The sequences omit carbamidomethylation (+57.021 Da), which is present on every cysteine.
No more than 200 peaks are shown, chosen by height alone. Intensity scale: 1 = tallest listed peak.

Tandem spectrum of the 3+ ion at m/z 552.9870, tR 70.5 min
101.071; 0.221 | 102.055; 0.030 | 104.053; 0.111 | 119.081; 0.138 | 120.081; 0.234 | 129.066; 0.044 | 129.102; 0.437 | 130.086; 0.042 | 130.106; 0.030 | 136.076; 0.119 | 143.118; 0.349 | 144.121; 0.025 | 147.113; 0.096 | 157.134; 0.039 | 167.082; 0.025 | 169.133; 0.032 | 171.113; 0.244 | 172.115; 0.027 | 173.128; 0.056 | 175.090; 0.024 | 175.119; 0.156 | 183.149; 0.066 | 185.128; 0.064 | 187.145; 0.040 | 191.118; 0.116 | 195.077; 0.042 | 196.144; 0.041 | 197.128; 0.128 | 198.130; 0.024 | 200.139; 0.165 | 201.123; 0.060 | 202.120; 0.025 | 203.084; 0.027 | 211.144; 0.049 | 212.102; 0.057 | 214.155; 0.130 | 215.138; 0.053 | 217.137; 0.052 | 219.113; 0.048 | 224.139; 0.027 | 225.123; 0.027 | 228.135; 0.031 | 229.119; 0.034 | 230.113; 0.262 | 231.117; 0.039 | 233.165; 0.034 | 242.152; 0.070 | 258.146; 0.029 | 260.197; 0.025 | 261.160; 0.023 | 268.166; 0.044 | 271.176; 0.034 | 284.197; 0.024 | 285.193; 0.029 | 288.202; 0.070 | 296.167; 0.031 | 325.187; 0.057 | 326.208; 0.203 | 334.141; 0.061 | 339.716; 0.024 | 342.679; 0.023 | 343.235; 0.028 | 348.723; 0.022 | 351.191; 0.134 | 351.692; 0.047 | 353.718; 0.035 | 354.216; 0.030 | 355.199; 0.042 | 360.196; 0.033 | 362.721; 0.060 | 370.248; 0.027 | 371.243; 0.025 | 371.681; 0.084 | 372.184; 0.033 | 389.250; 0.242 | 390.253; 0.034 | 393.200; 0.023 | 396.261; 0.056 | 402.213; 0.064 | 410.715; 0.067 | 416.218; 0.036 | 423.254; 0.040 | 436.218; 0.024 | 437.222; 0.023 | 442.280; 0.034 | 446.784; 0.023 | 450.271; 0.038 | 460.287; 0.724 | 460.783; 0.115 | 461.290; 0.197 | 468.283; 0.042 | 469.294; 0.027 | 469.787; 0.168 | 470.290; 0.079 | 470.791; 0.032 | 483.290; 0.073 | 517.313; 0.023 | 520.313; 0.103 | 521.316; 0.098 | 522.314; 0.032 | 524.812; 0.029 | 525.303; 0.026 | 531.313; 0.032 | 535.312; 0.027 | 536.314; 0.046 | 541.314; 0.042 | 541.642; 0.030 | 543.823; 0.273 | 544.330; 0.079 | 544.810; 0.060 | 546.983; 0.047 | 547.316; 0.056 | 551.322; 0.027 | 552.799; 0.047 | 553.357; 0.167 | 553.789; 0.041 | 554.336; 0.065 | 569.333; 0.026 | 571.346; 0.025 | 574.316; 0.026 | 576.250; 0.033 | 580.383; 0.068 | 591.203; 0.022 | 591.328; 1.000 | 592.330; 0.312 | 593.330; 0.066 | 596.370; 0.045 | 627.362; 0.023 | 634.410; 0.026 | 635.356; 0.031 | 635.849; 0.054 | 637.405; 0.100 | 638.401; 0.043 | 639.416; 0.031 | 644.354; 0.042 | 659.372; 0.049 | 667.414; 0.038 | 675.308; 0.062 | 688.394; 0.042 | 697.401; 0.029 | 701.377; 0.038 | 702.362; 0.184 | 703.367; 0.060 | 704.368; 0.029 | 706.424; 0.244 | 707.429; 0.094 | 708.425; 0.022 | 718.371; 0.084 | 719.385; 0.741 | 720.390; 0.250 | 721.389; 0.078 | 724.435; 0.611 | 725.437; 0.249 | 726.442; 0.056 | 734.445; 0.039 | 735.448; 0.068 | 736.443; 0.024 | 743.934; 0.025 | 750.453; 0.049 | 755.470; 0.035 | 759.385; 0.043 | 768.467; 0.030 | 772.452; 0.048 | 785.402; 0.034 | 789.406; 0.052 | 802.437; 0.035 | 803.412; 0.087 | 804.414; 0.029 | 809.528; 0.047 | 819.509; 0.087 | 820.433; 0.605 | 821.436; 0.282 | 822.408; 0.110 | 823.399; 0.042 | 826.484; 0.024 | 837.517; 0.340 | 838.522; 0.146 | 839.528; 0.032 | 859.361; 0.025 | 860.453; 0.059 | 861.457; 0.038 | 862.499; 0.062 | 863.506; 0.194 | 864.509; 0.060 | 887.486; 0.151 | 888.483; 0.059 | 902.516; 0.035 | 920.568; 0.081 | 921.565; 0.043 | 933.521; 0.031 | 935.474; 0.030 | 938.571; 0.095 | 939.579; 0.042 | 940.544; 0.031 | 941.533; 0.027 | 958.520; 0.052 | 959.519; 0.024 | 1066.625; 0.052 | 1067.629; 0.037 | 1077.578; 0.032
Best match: GLAKPIGSITQMATIR, probability 99%
Molecular formula: C72H129N21O21S | Theoretical neutral mass: 1655.9393 Da | Mass error: -0.1 ppm | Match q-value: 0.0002 | Precursor neutral mass: 1655.939 Da
Peak identities:
101.071,imm(Q)
104.053,imm(M)
143.118,a2+
144.121,a2+ isotope
171.113,b2+
172.115,b2+ isotope
173.128,int. SI-CO
175.090,int. MA-CO
175.119,y1+
183.149,int. PI-CO
187.145,int. IT-CO
197.128,int. IT-H2O
198.130,int. IT-H2O isotope
200.139,int. AK
201.123,int. SI
202.120,int. TQ-CO
203.084,int. MA
211.144,int. PI
212.102,int. TQ-H2O
214.155,a3+
215.138,int. IT
224.139,b3-H2O+
230.113,int. TQ
231.117,int. TQ isotope
242.152,b3+
258.146,int. IGS
268.166,int. PIG
271.176,y2-NH3+
288.202,y2+
296.167,y5++
351.191,y6-H2O++
351.692,y6-H2O++ isotope
353.718,b8-H2O++
354.216,b8-H2O++ isotope
355.199,int. PIGS
360.196,y6++
362.721,b8++
370.248,b4+
371.243,y3-H2O+
389.250,y3+
390.253,y3+ isotope
396.261,int. KPIG
442.280,y4-H2O+
450.271,b5-NH3+
460.287,y4+
460.783,b10-H2O++
461.290,y4+ isotope
468.283,int. PIGSI
469.787,b10++
470.290,b10++ isotope
470.791,b10++ 2nd isotope
524.812,b11-H2O++
525.303,b11-NH3++
546.983,prec-H2O+++
547.316,prec-NH3+++
569.333,int. PIGSIT
580.383,b6+
591.328,y5+
592.330,y5+ isotope
593.330,y5+ 2nd isotope
635.356,y12-H2O++
635.849,y12-NH3++
637.405,b7+
644.354,y12++
701.377,y6-H2O+
702.362,y6-NH3+
703.367,y6-NH3+ isotope
704.368,y6-NH3+ 2nd isotope
706.424,b8-H2O+
707.429,b8-H2O+ isotope
719.385,y6+
720.390,y6+ isotope
721.389,y6+ 2nd isotope
724.435,b8+
725.437,b8+ isotope
726.442,b8+ 2nd isotope
803.412,y7-NH3+
804.414,y7-NH3+ isotope
809.528,a9+
819.509,b9-H2O+
820.433,y7+
821.436,y7+ isotope
837.517,b9+
838.522,b9+ isotope
839.528,b9+ 2nd isotope
933.521,y8+
938.571,b10+
939.579,b10+ isotope
1066.625,b11+
1067.629,b11+ isotope
1077.578,y10+
Further peaks fit a co-eluting peptide: LATLKEVLAGSEIGQK/3 at m/z 552.99, with y1+ 147.113, b2+ 185.128, y5+ 574.316, y7+ 718.371, b7+ 755.470, y8+ 789.406

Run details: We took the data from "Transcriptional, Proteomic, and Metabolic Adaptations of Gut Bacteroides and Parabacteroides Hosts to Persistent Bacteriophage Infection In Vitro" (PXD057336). Proteins were subjected to digestion with trypsin. The peptide ions were fragmented by HCD; the mass spectrometer was Orbitrap Exploris 480.